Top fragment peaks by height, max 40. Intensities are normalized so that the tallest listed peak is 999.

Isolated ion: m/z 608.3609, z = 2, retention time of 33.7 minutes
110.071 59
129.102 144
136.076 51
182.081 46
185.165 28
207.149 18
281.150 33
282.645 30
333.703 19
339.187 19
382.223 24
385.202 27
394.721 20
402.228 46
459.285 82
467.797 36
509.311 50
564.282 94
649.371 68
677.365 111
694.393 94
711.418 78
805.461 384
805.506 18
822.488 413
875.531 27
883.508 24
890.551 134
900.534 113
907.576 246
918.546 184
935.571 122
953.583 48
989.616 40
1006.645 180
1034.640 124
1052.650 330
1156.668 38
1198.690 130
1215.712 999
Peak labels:
182.081 y1
281.150 y2
694.393 b5
822.488 b6
935.571 b7
1034.640 b8
564.282 b4-17
282.645 b4-17^2
677.365 b5-17
339.187 b5-17^2
805.461 b6-17
918.546 b7-17
459.285 b7-18^2
509.311 b8-17^2
907.576 a7
1006.645 a8
1215.712 precursor
110.071 imm. H
136.076 imm. Y
What it could be:
1. RMRHLKIVY (prob. 0.99)
Calculated monoisotopic mass: 1214.7070 Da; Bond coverage: 4 of 8; Residues whose order the peaks leave open: R1-L5

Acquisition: This sample is of Homo sapiens origin. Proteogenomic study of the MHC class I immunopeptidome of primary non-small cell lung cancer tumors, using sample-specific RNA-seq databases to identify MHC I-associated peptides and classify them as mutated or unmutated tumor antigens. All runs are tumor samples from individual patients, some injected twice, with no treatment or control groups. Sample details: material: lung tumor tissue; clinical group: non-small cell lung carcinoma; extract: MHC class I immunoprecipitation (W6/32), eluted peptides. These peptides were analyzed without prior protease digestion. These spectra were measured on orbitrap.